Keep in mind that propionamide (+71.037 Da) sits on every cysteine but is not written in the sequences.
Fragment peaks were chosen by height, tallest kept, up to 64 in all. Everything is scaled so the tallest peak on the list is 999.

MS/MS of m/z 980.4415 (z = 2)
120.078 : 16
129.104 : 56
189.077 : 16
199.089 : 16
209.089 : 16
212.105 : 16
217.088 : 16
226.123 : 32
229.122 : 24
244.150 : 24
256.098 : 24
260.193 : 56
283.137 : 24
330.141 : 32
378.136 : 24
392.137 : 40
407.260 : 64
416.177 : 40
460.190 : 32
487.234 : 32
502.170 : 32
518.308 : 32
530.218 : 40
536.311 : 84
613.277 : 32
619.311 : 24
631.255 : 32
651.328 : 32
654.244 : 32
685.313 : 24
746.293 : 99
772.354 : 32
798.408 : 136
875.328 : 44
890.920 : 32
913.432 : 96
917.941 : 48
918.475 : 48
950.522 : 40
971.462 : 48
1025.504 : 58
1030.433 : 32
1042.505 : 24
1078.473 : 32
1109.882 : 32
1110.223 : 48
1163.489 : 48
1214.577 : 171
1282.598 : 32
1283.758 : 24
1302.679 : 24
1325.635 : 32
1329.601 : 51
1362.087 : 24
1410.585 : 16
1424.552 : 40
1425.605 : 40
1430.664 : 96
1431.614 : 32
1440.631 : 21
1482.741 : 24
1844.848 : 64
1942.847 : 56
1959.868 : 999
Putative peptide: DGDKNTDGMLDFDEFLK - very likely
PTMs: none
Calculated mass: 1958.8568 Da
Precursor mass error: +6.0 ppm
Bond coverage: 11 of 16
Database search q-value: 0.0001
Source protein: Troponin C, skeletal muscle (tnnc2.2, A0A8C4NRD4)
Residues: 138-154
Taxon: Dicentrarchus labrax
Observed mass: 1958.868 Da
What each peak is:
mz,ion
120.08,immonium F
260.19,y2
407.26,y3
416.18,b4
530.22,b5
536.31,y4
651.33,y5
746.29,b7
798.41,y6
913.43,y7
1030.43,b10-NH3
1214.58,y10
1329.60,y11
1424.55,b13
1430.66,y12
1844.85,y16
1959.87,p

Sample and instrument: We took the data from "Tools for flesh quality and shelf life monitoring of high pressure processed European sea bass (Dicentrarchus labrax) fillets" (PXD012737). The sample analysed here came from Dicentrarchus labrax. Sample conditions: run type: pooled QC. Digestion enzyme: trypsin. Which instrument? TripleTOF 5600.